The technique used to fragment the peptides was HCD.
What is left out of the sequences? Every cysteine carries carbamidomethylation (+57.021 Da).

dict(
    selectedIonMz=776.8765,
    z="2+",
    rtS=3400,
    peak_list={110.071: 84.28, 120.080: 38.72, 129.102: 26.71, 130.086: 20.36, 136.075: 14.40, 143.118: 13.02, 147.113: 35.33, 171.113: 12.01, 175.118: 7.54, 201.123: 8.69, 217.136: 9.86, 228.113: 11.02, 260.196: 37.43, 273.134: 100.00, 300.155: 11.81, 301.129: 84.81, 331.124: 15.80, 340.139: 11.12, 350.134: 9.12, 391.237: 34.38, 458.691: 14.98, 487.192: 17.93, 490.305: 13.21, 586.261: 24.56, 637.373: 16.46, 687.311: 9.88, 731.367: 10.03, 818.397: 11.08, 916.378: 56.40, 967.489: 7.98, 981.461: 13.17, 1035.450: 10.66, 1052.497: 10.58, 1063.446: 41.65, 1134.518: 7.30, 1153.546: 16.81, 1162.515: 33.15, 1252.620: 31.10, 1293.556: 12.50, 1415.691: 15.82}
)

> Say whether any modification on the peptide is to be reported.
Modifications to report: none.

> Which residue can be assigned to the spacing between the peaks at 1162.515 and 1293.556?
Gap 131.041: methionine (M), residue mass 131.040.

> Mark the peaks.
imm(H) 110.071 | imm(F) 120.080 | y1-H2O 129.102 | y1-NH3 130.086 | imm(Y) 136.075 | y1 147.113 | int(VT) 201.123 | y2 260.196 | a2 273.134 | b2 301.129 | int(TND) 331.124 | b3-H2O 340.139 | int(YGE) 350.134 | y3 391.237 | b8²⁺ 458.691 | b4 487.192 | y4 490.305 | b5 586.261 | y5 637.373 | b6 687.311 | b8 916.378 | y8 967.489 | a9 1035.450 | b9 1063.446 | a10 1134.518 | b10 1162.515 | y11 1252.620 | b11 1293.556 | y12 1415.691

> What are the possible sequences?
HYGEVTNDFVMLK (prob. 0.99)

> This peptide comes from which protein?
Large ribosomal subunit protein uL3 (RPL3, P39023), residues 322 to 334.

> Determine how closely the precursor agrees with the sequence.
The calculated value is m/z 776.8769, and the resulting error is -0.5 ppm.

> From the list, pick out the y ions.
y1, y2, y3, y4, y5, y8, y11 and y12.

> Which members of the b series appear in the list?
b2, b4, b5, b6, b8, b9, b10 and b11.